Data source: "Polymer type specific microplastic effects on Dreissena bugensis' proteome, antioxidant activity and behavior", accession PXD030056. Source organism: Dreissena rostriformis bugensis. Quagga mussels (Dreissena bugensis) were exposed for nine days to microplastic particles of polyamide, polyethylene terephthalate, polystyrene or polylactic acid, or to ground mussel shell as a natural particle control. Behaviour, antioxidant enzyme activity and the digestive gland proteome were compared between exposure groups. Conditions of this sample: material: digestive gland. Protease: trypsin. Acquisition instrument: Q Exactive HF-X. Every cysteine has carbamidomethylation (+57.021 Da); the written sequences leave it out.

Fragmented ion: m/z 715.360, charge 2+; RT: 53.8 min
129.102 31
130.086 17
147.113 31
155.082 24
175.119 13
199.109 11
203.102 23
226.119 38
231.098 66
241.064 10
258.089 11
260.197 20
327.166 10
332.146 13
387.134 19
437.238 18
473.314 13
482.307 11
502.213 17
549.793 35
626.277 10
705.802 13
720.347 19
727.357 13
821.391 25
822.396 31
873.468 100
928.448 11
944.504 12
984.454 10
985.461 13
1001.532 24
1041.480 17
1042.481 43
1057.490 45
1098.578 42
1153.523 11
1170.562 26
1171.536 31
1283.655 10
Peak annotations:
* 147.113 = y1
* 873.468 = y8
* 437.238 = y8(2+)
* 944.504 = y9
* 1001.532 = y10
* 1098.578 = y11
* 549.793 = y11(2+)
* 231.098 = b2
* 332.146 = b3
* 129.102 = y1-18
* 130.086 = y1-17
* 203.102 = a2
* 155.082 = int(PG)
* 199.109 = int(TP)
* 226.119 = int(PGA)
* 327.166 = int(TPGA)
Candidates:
#1 TETPGAPTSN[Deamidated]VQVK (90%)
Molecular formula: C60H100N16O24
Matched intensity: 53%